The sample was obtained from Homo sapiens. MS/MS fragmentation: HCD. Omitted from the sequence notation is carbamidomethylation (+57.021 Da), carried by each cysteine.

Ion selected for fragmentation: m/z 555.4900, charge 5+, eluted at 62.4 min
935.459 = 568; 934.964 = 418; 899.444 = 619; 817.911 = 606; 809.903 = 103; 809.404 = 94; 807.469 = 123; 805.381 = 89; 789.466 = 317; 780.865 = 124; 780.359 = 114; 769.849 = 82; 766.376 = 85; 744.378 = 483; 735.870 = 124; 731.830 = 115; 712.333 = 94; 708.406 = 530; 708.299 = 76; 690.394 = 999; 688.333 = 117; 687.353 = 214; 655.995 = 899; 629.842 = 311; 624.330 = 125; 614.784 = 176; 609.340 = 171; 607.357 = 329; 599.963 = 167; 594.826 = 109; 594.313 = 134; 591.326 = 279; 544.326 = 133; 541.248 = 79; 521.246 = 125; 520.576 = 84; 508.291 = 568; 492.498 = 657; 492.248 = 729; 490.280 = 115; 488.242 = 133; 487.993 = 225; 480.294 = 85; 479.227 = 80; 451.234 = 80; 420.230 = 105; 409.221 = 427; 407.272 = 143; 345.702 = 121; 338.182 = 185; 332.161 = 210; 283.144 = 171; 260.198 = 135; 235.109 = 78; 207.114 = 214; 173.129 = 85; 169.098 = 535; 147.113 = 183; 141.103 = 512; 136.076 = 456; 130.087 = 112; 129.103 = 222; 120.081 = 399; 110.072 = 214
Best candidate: VTHAVVTVPAYFNDAQRQATKDAGTI, 90%
Mods: none
Mass error: -2.1 ppm
Measured neutral mass: 2772.414 Da
Residues whose order the peaks leave open: V1-H3, A10-A15, Q16-I26
Peaks accounted for: 594.826 = y11 2+, 935.459 = y17 2+, 338.182 = b3, 409.221 = b4, 508.291 = b5, 607.357 = b6, 708.406 = b7, 807.469 = b8, 735.870 = y14-H2O 2+, 809.404 = y15-H2O 2+, 809.903 = y15-NH3 2+, 490.280 = b5-H2O, 690.394 = b7-H2O, 345.702 = b7-H2O 2+, 789.466 = b8-H2O, 173.129 = a2, 480.294 = a5, 332.161 = int(PAY), 479.227 = int(PAYF), 708.299 = int(PAYFND), 110.072 = imm H, 120.081 = imm F, 136.076 = imm Y